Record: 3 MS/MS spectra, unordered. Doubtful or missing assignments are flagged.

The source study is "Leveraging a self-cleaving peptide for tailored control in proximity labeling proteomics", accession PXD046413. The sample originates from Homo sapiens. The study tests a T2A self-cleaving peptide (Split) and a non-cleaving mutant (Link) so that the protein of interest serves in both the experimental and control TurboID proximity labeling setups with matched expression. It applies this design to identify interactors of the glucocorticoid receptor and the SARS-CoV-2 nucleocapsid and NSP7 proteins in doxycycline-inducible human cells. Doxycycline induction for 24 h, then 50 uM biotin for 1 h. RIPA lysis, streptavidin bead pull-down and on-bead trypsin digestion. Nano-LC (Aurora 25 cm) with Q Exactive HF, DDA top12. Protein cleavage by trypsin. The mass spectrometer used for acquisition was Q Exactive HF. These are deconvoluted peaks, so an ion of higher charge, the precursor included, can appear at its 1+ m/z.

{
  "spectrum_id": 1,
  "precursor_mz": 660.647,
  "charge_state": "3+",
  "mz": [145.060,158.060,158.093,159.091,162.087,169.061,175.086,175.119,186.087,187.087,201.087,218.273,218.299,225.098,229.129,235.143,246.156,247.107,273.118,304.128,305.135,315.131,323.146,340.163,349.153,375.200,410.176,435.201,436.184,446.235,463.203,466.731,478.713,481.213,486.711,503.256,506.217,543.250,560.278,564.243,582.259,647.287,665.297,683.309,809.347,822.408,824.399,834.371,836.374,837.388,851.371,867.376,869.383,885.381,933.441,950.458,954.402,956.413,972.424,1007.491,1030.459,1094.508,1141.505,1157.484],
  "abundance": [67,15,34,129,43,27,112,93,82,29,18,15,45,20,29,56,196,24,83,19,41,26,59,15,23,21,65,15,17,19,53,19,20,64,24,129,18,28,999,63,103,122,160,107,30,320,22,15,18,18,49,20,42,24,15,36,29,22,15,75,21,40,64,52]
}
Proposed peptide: SADVQGQEKM[Oxidation]DVTAQEAR at M+1
P(correct): 30%
Annotated peaks: y1-NH3 = 158.093, y1 = 175.119, y2-NH3 = 229.129, y2 = 246.156, y3 = 375.200, y4 = 503.256, b16^2+ = 867.376, b11-CH4SO = 1141.505

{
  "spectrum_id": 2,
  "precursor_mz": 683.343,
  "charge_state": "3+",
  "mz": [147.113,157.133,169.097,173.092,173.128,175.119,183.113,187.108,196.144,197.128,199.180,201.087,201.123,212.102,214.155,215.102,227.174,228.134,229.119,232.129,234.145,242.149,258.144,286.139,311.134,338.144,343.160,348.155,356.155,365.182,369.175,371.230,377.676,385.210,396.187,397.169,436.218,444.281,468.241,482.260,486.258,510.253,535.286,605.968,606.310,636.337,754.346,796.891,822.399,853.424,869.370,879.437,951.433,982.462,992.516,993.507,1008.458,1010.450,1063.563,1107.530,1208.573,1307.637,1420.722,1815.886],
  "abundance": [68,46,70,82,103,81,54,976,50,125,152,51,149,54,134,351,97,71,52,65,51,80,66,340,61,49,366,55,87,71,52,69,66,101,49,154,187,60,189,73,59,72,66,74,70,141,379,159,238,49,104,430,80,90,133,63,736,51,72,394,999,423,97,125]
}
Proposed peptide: DVQIGDIVTVGEC[+119.0041]RPLSK
P(correct): 40%
Annotated peaks: y1 = 147.113, VT-CO internal = 173.128, VT-H2O internal = 183.113, a2 = 187.108, VT internal = 201.123, QI-CO internal = 214.155, b2 = 215.102, VQ internal = 228.134, DI internal = 229.119, y2 = 234.145, QI internal = 242.149, TVG internal = 258.144, IGD internal = 286.139, b3 = 343.160, GDIV internal = 385.210, y4 = 444.281, y14^2+ = 796.891, y6 = 822.399, y15^2+ = 853.424, y7 = 951.433, y8 = 1008.458, y9 = 1107.530, y10 = 1208.573, y11 = 1307.637, y12 = 1420.722, y16-H2O = 1815.886

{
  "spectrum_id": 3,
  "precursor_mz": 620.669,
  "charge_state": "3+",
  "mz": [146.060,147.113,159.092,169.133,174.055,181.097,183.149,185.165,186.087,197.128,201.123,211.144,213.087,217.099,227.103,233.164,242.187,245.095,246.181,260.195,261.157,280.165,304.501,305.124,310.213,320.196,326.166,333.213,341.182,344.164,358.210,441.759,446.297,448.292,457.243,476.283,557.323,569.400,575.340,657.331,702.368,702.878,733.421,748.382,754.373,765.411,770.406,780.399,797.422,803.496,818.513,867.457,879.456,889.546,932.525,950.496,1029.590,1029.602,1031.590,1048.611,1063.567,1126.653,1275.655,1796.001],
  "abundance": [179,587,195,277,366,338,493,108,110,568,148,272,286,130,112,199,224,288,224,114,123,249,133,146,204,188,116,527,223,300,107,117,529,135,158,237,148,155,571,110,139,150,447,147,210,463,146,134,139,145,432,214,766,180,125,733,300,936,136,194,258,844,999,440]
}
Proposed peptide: M[Oxidation]PVIKPDIANW[Trp->Kynurenin]ELSVK
P(correct): 90%
Chemical formula: C84H138N20O25S
Intensity explained: 56%
Bond coverage: 13 of 15
Protein: Propionyl-CoA carboxylase alpha chain, mitochondrial (PCCA, P05165)
Annotated peaks: y1 = 147.113, imm(W) = 159.092, PV-CO internal = 169.133, b2-CH4SO = 181.097, AN internal = 186.087, PV internal = 197.128, LS internal = 201.123, PD internal = 213.087, a2 = 217.099, IK internal = 242.187, b2 = 245.095, y2 = 246.181, b3-CH4SO = 280.165, NW[Trp->Kynurenin] internal = 305.124, PVI internal = 310.213, y3 = 333.213, KPD internal = 341.182, b3 = 344.164, y4 = 446.297, b4 = 457.243, y5 = 575.340, b7-CH4SO = 733.421, y6-NH3 = 748.382, y6 = 765.411, b7-NH3 = 780.399, b7 = 797.422, y7 = 879.456, y8 = 950.496, b10-CH4SO = 1031.590, y11 = 1275.655